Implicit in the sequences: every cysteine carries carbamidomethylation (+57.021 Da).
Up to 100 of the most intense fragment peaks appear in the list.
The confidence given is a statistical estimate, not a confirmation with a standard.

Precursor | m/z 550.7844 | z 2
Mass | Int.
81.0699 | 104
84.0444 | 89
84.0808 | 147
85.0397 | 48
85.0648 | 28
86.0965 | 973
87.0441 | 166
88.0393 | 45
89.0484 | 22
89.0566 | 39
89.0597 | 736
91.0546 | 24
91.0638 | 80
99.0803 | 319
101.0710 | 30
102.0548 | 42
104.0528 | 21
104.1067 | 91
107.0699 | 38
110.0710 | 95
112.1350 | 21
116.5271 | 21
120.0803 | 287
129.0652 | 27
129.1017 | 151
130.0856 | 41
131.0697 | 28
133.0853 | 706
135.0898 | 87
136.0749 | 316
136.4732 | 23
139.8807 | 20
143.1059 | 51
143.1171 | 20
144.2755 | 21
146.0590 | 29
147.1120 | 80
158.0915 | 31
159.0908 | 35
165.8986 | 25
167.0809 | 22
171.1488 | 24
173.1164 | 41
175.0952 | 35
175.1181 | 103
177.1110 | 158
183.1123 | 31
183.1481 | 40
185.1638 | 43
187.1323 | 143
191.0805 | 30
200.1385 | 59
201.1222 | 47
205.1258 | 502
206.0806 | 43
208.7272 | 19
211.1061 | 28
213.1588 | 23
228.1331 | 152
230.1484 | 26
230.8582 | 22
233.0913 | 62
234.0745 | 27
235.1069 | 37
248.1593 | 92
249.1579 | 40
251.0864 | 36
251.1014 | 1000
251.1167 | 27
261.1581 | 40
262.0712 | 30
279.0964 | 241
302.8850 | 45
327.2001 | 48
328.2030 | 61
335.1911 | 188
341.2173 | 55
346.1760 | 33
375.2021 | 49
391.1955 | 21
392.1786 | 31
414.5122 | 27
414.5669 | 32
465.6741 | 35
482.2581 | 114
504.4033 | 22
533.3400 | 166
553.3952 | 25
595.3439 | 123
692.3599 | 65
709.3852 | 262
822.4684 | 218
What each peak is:
m/z 147.1120: y1
m/z 248.1593: y2
m/z 335.1911: y3
m/z 482.2581: y4
m/z 595.3439: y5
m/z 709.3852: y6
m/z 822.4684: y7
m/z 279.0964: b2
m/z 392.1786: b3
m/z 129.1017: y1-H2O
m/z 130.0856: y1-NH3
m/z 230.1484: y2-H2O
m/z 692.3599: y6-NH3
m/z 88.0393: a1
m/z 251.1014: a2
m/z 200.1385: int. IN-CO
m/z 228.1331: int. IN
m/z 235.1069: int. FS
m/z 261.1581: int. LF
m/z 341.2173: int. INL
m/z 375.2021: int. NLF
m/z 391.1955: int. YIN
m/z 84.0808: imm K-NH3
m/z 86.0965: imm L/I
m/z 120.0803: imm F
m/z 136.0749: imm Y
Assignment: DYINLFSTK [secure, 99%]
Modified residues: none | Elemental formula: C51H77N11O16 | Precursor error: -0.7 ppm | Intensity explained: 48% | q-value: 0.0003 | Protein match: LIM domain-binding protein 3 (Ldb3, Q9JKS4) | Residues: 656-664 | Protein's organism: Mus musculus | Order not fixed by the main ion series: D1-Y2

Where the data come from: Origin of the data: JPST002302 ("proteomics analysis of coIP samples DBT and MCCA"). The biological material was derived from Mus musculus. Experimental condition: treatment: anti-DBT antibody pull-down. Digest: trypsin. These are HCD spectra acquired on Q Exactive.